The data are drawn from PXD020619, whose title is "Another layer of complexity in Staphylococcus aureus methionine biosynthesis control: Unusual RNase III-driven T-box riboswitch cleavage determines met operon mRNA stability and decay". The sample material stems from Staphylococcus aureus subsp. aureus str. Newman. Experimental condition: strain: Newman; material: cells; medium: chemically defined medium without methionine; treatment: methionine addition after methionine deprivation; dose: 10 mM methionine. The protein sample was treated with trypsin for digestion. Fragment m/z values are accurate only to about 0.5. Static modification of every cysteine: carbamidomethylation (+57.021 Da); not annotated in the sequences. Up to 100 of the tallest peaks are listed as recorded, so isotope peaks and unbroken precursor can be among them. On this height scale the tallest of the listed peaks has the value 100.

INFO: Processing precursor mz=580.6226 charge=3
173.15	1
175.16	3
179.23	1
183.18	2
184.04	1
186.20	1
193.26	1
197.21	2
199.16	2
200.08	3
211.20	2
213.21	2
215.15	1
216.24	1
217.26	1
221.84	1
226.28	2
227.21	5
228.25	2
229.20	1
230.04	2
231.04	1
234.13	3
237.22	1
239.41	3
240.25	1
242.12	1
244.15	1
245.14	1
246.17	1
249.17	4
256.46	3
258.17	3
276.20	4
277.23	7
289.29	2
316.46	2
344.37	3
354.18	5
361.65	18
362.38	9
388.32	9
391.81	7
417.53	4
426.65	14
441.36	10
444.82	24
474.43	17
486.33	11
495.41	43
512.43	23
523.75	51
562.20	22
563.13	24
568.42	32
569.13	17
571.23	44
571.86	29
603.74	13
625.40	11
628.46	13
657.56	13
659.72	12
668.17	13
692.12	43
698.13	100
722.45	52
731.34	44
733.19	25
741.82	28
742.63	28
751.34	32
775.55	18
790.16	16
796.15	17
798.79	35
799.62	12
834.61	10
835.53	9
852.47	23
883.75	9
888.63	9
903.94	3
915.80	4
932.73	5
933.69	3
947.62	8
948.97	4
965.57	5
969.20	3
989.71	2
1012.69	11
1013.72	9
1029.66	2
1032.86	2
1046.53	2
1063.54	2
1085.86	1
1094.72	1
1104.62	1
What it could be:
  VRPGAFFLTGCGNESK, 0.99
PTMs: only the fixed ones
Elemental formula: C76H118N22O23S
Theoretical neutral mass: 1738.8461 Da
Mass error: -0.1 ppm
Intensity explained: 25%
Cleavages seen: 8 of 15
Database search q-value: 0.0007
Protein match: Peptidase M20 dimerisation domain-containing protein (NWMN_0511, A0A0H3K762)
Location: 341-356
Protein's organism: Staphylococcus aureus
Observed mass: 1738.846 Da
Order not shown by the fragments: V1-R2, P3-F6, G12-E14, S15-K16
Ions assigned: b10++ (523.75); b9++ (495.41); y7+ (751.34); b8++ (444.82); y8+ (852.47); b7+ (775.55); y9-H2O++ (474.43); y8++ (426.65); b11++ (603.74); b6+ (628.46); b9-H2O++ (486.33); b7++ (388.32); b8+ (888.63); y9+ (965.57); y2+ (234.13); b2+ (256.46); b9+ (989.71); b10+ (1046.53)